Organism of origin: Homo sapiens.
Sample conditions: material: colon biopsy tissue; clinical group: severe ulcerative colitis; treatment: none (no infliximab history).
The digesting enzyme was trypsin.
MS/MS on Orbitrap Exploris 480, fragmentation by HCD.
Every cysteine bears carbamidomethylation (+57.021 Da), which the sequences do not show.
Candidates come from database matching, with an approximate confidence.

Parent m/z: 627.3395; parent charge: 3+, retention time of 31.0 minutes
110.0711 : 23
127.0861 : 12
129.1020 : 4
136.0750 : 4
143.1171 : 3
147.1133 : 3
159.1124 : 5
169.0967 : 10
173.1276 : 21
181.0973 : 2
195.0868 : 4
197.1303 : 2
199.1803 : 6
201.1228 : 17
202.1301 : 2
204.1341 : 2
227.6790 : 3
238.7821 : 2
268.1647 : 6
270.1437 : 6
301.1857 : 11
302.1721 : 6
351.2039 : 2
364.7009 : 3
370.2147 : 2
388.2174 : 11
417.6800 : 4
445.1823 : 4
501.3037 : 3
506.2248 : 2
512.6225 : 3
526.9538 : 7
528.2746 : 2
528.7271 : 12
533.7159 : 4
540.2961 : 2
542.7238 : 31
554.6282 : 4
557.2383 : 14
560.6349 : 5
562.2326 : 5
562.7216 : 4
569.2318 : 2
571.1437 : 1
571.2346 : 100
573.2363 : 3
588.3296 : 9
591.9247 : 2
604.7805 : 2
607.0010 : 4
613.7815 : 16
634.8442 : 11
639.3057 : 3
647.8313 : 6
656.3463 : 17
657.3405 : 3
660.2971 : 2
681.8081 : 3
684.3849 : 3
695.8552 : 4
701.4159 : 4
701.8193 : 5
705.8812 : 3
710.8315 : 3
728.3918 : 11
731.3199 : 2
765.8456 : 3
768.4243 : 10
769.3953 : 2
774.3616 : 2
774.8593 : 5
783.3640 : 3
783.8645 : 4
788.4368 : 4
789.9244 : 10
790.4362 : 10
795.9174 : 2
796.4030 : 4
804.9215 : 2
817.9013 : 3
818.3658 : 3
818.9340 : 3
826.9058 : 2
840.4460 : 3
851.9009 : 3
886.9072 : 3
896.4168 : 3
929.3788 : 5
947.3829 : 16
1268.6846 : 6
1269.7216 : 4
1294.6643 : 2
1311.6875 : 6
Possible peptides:
1. SLTPAVPVESK(+43.01)PDKPSGK [long shot, 35%]
2. anything else [likely, 65%]
Neutral mass: 1878.997 Da
Peak labels:
y1-H2O+: 129.10
y1+: 147.11
a2+: 173.13
b2+: 201.12
y2+: 204.13
PAV internal: 268.16
TPA internal: 270.14
b3+: 302.17
y7++: 364.70
y4+: 388.22
y15+++: 526.95
y16+++: 560.63
y12-NH3++: 647.83
y12++: 656.35
y13++: 705.88
y7+: 728.39
y15++: 789.92
y16++: 840.45
y12-NH3+: 1294.66
y12+: 1311.69